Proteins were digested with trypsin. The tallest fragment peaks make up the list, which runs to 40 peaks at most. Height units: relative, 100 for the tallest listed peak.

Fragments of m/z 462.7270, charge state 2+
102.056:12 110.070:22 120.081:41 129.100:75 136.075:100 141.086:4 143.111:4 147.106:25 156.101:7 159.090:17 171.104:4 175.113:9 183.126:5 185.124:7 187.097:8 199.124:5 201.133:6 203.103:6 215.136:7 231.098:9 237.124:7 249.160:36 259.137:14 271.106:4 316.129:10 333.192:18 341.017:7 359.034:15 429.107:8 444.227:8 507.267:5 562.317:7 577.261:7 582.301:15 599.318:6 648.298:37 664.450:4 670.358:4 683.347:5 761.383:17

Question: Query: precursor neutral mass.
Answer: From (m/z − 1.00728) × 2 we get 923.439 Da.

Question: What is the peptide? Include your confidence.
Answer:
* YLADEWK (confidence 98%)

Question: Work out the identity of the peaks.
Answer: 102.056 imm E, 136.075 imm Y, 159.090 imm W, 249.160 a2+, 333.192 y2+, 444.227 y3-H2O+, 577.261 y4+, 648.298 y5+, 761.383 y6+